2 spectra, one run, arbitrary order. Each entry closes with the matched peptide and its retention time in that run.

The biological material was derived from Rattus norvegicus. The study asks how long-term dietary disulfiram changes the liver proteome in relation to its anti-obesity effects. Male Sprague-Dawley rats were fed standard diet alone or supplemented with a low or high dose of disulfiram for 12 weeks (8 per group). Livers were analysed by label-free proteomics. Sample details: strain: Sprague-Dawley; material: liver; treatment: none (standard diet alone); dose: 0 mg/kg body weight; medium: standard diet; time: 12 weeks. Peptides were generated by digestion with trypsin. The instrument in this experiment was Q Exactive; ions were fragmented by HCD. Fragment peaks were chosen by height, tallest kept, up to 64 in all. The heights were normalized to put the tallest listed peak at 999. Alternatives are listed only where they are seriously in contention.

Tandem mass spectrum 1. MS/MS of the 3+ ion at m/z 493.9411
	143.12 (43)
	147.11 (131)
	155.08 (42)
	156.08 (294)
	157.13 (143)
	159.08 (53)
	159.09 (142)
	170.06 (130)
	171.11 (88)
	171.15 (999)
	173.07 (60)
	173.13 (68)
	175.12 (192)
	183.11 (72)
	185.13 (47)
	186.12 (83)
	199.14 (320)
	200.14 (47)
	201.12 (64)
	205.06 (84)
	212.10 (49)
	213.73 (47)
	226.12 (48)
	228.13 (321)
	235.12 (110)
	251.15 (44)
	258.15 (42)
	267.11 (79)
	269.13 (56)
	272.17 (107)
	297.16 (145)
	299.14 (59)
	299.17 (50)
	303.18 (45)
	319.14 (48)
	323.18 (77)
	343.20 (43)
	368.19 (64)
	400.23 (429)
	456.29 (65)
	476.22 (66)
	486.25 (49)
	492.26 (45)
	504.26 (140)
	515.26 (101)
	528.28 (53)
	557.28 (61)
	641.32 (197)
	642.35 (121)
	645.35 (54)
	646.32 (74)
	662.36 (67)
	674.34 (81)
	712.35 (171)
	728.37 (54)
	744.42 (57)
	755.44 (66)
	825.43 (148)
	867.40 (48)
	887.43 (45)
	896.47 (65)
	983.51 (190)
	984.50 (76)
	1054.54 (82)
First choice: VVAGVASALAHK(cam)YH, 85%
Ion assignments: 156.08 (y1); 171.15 (a2); 199.14 (b2); 228.13 (internal-VAG); 258.15 (internal-VAS); 299.17 (internal-AGVA); 319.14 (y2); 343.20 (internal-ASAL); 486.25 (y3-H2O); 492.26 (y8^2); 504.26 (y3); 557.28 (internal-AHK(cam)Y); 641.32 (y4); 712.35 (y5); 825.43 (y6); 896.47 (y7); 983.51 (y8); 1054.54 (y9)
RT (min): 66.0

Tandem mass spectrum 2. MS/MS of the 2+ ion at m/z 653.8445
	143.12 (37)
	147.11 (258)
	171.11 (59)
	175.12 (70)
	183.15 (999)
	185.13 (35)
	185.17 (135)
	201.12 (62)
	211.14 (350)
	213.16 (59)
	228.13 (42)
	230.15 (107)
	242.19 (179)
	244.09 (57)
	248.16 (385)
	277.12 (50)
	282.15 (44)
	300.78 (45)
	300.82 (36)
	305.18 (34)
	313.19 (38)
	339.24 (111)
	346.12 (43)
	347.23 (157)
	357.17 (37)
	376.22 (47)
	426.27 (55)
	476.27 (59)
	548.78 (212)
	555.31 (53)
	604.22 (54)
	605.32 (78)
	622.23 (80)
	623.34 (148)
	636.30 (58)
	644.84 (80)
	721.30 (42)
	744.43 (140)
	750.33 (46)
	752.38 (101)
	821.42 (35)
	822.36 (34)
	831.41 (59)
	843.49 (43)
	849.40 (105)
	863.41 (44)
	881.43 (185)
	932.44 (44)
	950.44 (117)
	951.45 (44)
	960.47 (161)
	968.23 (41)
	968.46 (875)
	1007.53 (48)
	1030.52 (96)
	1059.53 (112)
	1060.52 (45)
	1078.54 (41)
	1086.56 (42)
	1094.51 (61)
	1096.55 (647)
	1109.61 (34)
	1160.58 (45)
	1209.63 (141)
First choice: PLKSEEFEVTK, 99%
Ion assignments: 147.11 (y1); 183.15 (a2); 201.12 (internal-VT); 211.14 (b2); 230.15 (y2-H2O); 242.19 (internal-LK); 248.16 (y2); 277.12 (internal-EF); 339.24 (b3); 346.12 (internal-SEE); 347.23 (y3); 426.27 (b4); 476.27 (y4); 548.78 (y9^2); 555.31 (b5); 605.32 (y10^2); 623.34 (y5); 644.84 (parent-H2O^2); 752.38 (y6); 863.41 (y7-H2O); 881.43 (y7); 950.44 (y8-H2O); 960.47 (b8); 968.46 (y8); 1059.53 (b9); 1078.54 (y9-H2O); 1096.55 (y9); 1160.58 (b10); 1209.63 (y10)
RT (min): 78.2